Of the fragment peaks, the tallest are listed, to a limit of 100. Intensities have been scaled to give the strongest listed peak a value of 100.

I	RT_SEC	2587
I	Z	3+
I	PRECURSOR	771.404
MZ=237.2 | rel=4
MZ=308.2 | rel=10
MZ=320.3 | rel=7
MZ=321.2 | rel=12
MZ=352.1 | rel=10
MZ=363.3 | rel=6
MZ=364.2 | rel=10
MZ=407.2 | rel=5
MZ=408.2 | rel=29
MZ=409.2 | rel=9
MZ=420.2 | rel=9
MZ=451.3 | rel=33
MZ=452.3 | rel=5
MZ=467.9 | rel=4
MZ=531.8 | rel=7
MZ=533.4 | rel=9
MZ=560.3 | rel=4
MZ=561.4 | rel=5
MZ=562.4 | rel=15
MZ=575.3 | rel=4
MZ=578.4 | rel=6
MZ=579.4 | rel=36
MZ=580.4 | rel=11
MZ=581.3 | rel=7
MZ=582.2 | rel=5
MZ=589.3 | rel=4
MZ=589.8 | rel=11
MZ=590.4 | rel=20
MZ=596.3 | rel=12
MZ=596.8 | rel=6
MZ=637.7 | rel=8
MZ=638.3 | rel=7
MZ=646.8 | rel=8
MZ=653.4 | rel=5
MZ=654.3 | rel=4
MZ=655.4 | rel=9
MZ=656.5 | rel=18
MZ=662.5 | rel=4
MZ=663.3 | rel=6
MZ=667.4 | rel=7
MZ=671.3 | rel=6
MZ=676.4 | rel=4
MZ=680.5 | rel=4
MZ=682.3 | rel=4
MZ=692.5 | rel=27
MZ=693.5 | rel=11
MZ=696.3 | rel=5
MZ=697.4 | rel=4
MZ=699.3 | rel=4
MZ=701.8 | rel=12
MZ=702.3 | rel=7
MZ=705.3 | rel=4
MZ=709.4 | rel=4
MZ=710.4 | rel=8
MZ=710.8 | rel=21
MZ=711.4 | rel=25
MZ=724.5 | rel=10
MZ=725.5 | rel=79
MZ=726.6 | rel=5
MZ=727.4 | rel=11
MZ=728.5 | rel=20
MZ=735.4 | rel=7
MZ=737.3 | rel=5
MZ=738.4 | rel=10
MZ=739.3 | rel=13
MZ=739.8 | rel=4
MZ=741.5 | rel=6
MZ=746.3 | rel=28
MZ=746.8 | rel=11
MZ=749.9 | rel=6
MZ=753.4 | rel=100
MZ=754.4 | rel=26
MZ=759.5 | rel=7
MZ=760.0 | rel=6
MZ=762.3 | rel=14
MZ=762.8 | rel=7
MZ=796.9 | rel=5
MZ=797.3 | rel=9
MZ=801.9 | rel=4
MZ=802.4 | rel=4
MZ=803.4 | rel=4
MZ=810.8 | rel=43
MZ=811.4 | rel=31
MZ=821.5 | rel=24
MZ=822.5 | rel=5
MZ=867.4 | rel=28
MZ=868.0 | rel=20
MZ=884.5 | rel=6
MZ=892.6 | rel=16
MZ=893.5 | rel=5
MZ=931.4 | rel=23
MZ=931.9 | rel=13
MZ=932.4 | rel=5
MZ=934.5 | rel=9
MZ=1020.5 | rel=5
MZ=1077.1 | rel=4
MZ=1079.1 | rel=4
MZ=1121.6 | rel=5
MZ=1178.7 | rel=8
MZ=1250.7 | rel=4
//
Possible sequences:
1. (+304.21)-EFTDHQETQAELQK(+304.21) 99%
Theoretical neutral mass: 2311.1941 Da
Bonds covered: 11 of 13
Protein's organism: Homo sapiens
Measured neutral mass: 2311.190 Da
Stretches of unproven order: E1-T3
Identified fragments: y1 (451.3), y1 M+1 (452.3), b6++ (531.8), y2-NH3 (562.4), y2 (579.4), y2 M+1 (580.4), b7++ (596.3), b8++ (646.8), b3 (682.3), y3 (692.5), y3 M+1 (693.5), b9-H2O++ (701.8), b9++ (710.8), b10++ (746.3), b4 (797.3), b11++ (810.8), y4 (821.5), y4 M+1 (822.5), b12++ (867.4), y5 (892.6), y5 M+1 (893.5), b13++ (931.4), b5 (934.5), y6 (1020.5), y7 (1121.6), y8 (1250.7)

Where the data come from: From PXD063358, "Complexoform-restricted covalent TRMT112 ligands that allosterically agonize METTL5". Organism of origin: Homo sapiens. Sample details: strain: Ramos; material: cells; extract: streptavidin enrichment of probe-labelled proteins (protein-directed ABPP); method: TMT multiplex, MS3, Orbitrap; multiplexed conditions: DMSO or competitors FWG-1A, FWG-1B, FWG-2A, FWG-2B (50 µM, 3 h) followed by alkyne probes FWG-3A, FWG-3B, FWG-4A, FWG-4B (10 µM, 1 h); fraction: 04. The proteins underwent trypsin digestion. Tandem mass spectra were obtained by CID. Fragments were measured at unit resolution, so match them within 0.5 m/z.